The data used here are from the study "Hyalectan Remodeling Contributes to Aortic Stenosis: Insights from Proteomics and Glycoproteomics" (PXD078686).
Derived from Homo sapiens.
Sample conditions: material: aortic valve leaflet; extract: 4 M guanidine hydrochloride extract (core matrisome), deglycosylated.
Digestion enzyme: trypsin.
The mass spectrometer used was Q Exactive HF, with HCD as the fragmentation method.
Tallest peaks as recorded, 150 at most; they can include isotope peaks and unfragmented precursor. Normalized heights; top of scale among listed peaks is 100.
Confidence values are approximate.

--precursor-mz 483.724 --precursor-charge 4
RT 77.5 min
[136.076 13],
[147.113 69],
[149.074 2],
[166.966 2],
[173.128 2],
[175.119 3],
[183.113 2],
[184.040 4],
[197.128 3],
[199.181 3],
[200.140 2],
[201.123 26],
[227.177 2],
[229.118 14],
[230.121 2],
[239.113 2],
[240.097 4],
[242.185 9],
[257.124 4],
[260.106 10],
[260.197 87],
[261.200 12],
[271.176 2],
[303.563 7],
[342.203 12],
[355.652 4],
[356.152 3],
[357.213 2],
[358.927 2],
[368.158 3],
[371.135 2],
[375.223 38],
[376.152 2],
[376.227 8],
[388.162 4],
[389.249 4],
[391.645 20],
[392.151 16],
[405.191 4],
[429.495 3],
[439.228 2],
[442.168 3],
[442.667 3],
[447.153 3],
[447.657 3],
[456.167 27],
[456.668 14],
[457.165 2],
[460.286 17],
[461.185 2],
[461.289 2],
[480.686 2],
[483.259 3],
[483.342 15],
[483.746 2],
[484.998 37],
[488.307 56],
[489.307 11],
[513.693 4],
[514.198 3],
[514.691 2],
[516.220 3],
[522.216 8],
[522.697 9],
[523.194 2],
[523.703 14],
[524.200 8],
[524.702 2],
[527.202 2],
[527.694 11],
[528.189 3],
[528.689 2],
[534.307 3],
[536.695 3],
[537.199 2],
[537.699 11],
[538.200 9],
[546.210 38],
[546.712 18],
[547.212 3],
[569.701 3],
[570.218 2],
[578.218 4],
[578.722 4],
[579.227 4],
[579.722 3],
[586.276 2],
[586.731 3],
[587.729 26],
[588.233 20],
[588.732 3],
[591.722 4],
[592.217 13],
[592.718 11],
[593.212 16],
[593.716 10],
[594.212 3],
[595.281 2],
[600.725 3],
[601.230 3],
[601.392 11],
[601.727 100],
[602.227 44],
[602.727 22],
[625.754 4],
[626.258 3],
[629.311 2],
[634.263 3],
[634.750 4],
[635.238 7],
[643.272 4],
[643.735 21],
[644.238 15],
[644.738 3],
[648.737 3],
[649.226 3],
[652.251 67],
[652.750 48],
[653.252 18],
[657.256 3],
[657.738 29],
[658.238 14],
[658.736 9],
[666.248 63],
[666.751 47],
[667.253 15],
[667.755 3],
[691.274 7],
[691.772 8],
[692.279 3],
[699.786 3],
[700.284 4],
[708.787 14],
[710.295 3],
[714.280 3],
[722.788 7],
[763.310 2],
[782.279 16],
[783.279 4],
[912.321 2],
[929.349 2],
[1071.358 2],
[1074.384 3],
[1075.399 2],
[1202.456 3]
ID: MQQQLDEYQELLDIK plus a calcium ion in place of two protons (+37.947 Da), site not determined (prob. 90%)
Source protein: Prelamin-A/C (LMNA, P02545); Position in protein: 352-366
Annotated peaks:
136.076,Y immonium
147.113,y1
242.185,y2-H2O
260.106,b2
260.197,y2
261.200,y2 iso1
342.203,internal-LLD
357.213,y3-H2O
371.135,b3-NH3
375.223,y3
376.227,y3 iso1
388.162,b3
488.307,y4
489.307,y4 iso1
516.220,b4
601.392,y5
629.311,b5
782.279,b6
783.279,b6 iso1
1074.384,b8
1202.456,b9